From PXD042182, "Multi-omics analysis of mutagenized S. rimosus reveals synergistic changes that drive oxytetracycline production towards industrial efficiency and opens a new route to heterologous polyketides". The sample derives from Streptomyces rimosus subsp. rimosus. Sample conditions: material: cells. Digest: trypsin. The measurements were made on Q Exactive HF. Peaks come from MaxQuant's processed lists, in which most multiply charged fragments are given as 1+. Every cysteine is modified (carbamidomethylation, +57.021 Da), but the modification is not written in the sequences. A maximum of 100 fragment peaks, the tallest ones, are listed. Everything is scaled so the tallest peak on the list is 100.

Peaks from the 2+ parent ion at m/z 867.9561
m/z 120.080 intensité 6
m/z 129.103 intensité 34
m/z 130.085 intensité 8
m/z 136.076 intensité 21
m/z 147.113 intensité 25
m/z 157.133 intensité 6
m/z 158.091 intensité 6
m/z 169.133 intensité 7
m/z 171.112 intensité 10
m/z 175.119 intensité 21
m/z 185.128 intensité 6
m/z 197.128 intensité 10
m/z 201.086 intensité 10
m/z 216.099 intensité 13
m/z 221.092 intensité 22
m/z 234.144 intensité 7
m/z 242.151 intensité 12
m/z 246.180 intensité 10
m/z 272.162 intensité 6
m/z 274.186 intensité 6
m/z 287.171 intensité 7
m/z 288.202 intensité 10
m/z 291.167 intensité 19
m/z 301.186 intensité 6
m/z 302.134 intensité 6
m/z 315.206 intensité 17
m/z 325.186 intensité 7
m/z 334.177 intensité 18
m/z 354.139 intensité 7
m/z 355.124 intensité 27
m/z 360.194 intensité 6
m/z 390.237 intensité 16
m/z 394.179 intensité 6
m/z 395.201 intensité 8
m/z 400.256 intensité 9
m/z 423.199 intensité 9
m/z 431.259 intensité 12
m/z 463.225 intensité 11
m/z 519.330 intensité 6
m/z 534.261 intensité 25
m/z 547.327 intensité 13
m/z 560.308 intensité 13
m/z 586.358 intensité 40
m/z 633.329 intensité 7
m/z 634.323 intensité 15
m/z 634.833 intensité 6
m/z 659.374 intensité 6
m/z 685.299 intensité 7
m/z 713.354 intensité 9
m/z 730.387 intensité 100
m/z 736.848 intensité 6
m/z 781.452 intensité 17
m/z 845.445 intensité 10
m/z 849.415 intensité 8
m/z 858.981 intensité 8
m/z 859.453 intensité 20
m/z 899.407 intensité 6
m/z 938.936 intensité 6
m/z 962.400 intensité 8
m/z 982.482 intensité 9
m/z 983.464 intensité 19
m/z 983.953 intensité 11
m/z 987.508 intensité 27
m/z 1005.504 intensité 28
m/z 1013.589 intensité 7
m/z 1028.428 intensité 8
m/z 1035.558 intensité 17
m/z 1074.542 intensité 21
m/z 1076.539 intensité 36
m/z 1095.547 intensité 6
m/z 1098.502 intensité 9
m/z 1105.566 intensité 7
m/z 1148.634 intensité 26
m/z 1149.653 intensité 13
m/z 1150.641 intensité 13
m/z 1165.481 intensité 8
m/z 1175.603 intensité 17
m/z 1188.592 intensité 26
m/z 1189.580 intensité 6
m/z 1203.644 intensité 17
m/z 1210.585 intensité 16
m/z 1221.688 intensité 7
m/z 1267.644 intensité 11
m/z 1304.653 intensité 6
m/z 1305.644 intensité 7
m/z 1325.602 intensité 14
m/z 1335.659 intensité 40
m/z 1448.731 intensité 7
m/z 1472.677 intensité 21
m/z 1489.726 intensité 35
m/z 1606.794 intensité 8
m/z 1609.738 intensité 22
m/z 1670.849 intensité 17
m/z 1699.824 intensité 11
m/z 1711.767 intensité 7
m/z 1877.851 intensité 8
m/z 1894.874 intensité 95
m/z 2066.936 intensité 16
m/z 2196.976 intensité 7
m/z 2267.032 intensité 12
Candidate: KSALFNSGAEAVENAVK (high)
Modified residues: none | Elemental formula: C75H123N21O26 | Share of listed intensity explained: 38% | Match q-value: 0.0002 | From protein: (S)-3-amino-2-methylpropionate transaminase (gabT, A0ABY3YZA6) | Residues: 125-141 | Species: Streptomyces rimosus | Neutral mass: 1733.898 Da
Ion assignments: [(730.387, "b7-H2O"), (1335.659, "y13"), (1076.539, "b11"), (1489.726, "b15"), (129.103, "y1-H2O"), (1005.504, "b10"), (987.508, "y10"), (1188.592, "y12"), (147.113, "y1"), (1074.542, "y11"), (1472.677, "b15-NH3"), (859.453, "y8"), (1175.603, "b12"), (547.327, "b5"), (560.308, "y5"), (216.099, "int. SGA"), (431.259, "y4"), (246.180, "y2"), (400.256, "b4"), (130.085, "y1-NH3"), (1606.794, "y16"), (287.171, "b3"), (1448.731, "y14"), (736.848, "b15-NH3++"), (659.374, "y6"), (519.330, "a5"), (1304.653, "b13"), (272.162, "int. SAL"), (120.080, "Imm-F")]